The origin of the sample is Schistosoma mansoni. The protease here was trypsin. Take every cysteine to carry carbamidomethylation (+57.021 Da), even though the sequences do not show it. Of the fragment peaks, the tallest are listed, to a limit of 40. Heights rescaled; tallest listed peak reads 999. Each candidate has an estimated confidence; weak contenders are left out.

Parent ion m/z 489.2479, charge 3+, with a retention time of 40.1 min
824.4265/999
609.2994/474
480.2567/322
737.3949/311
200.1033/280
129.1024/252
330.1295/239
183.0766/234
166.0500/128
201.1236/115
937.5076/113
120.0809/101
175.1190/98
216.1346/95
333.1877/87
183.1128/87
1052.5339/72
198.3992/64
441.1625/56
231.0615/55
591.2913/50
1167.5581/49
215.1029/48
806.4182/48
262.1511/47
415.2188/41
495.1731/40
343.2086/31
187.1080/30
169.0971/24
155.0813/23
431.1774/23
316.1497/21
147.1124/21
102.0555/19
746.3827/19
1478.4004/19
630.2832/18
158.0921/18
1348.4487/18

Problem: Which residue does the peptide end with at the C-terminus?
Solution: R (arginine).

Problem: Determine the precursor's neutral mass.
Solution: Neutral mass: 1464.722 Da; formula: (m/z − 1.00728) × 3.

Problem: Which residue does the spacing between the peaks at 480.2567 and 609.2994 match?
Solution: The spacing comes out at 129.0427. That corresponds to glutamate (E), residue mass 129.0426.

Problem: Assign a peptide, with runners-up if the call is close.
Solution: AQVDDISKEFASR (0.99)

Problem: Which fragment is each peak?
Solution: 175.1190 is y1 | 262.1511 is y2 | 333.1877 is y3 | 480.2567 is y4 | 609.2994 is y5 | 737.3949 is y6 | 824.4265 is y7 | 937.5076 is y8 | 1052.5339 is y9 | 1167.5581 is y10 | 200.1033 is b2 | 158.0921 is y1-NH3 | 591.2913 is y5-H2O | 806.4182 is y7-H2O | 183.0766 is b2-NH3 | 183.1128 is int IS-H2O | 187.1080 is int VD-CO | 201.1236 is int IS | 215.1029 is int VD | 216.1346 is int SK | 231.0615 is int DD | 316.1497 is int DIS | 330.1295 is int VDD | 431.1774 is int DDIS | 102.0555 is Imm-E | 120.0809 is Imm-F

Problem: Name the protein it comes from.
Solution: Citrate synthase (A0A3Q0KVH9), residues 133 to 145.

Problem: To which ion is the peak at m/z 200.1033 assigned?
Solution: The peak at m/z 200.1033 belongs to b2, i.e. the first 2 residues (AQ), charge 1+.

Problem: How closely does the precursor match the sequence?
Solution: The error is +0.7 ppm, given a calculated m/z of 489.2476.

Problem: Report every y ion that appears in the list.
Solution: y1, y2, y3, y4, y5, y6, y7, y8, y9 and y10.